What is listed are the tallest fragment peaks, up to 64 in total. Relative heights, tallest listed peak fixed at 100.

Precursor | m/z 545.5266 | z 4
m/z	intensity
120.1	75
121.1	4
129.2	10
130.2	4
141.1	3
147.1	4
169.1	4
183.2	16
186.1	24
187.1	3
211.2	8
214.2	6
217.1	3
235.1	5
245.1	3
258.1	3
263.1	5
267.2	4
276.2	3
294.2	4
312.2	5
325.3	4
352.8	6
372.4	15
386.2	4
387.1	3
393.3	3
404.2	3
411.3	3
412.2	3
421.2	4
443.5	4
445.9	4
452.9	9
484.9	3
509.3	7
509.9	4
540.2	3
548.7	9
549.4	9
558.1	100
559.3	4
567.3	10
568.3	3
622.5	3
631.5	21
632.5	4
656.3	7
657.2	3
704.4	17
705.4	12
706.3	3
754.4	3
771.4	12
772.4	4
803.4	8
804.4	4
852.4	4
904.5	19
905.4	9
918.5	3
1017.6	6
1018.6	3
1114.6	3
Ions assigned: [(147.1, "y1+"), (276.2, "y2+"), (404.2, "y3+"), (567.3, "y4+"), (704.4, "y5+"), (803.4, "y6+"), (904.5, "y7+"), (452.9, "y7++"), (1017.6, "y8+"), (1114.6, "y9+"), (558.1, "y9++"), (372.4, "y9+++"), (631.5, "y10++"), (214.2, "b2+"), (771.4, "b7+"), (918.5, "b8+"), (129.2, "y1-H2O+"), (325.3, "b3-NH3+"), (754.4, "b7-NH3+"), (186.1, "a2+"), (120.1, "imm F"), (568.3, "y4+ 13C"), (772.4, "b7+ 13C"), (804.4, "y6+ 13C"), (905.4, "y7+ 13C"), (1018.6, "y8+ 13C")]
Peptide candidates:
1. NVKEGQDFFPLTVHYQEK 99%
Calculated monoisotopic mass: 2178.0746 Da
Error: +1.2 ppm
Cleavages seen: 12 of 17
From protein: Polyribonucleotide nucleotidyltransferase (pnp, A0A147J6L8)
Location: 49-66
Measured neutral mass: 2178.077 Da

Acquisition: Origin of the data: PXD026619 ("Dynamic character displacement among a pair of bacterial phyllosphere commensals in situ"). The study covers Rhizobium sp. Leaf68 and Sphingomonas sp. Leaf257. Protein cleavage by trypsin. The instrument in this experiment was Orbitrap Fusion; ions were fragmented by HCD. Fragments were measured at unit resolution, so match them within 0.5 m/z.